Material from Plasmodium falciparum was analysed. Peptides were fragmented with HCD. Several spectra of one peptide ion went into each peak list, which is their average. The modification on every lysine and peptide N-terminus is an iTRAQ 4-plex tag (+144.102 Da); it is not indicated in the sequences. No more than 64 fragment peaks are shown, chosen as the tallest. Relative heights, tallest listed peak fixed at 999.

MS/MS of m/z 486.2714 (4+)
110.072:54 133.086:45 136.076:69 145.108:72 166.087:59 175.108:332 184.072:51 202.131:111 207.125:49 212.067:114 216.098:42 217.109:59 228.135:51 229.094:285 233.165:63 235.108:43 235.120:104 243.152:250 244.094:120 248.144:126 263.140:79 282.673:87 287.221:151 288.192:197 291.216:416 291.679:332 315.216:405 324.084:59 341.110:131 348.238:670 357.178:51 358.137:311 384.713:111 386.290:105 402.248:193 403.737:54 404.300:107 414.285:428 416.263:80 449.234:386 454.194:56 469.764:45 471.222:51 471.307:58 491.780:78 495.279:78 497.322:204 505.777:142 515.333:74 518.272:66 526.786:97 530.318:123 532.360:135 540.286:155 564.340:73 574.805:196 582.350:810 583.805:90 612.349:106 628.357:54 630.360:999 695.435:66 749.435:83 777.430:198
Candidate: GIVTDFLNNELPHGK (99%)
Formula: C82[13C]6H140N22[15N]2O25 | Calculated monoisotopic mass: 1941.0563 Da | Cleavages seen: 13 of 14 | Order taken from the database: N9-E10
What each peak is:
110.072 Imm-H
145.108 cleaved tag
202.131 b1
207.125 internal-PH-CO
216.098 internal-NE-CO
228.135 internal-LN
229.094 internal-NN
235.120 internal-PH
243.152 y3++
244.094 internal-NE
287.221 a2
291.216 y1
291.679 y4++
315.216 b2
348.238 y2
357.178 internal-NEL
358.137 internal-NNE
386.290 a3
403.737 y6-H2O++
414.285 b3
469.764 y7++
471.222 internal-LNNE
497.322 b4-H2O
515.333 b4
518.272 y8-NH3++
526.786 y8++
564.340 y4-H2O
582.350 y4
612.349 b5-H2O
630.360 b5
695.435 y5
749.435 a6
777.430 b6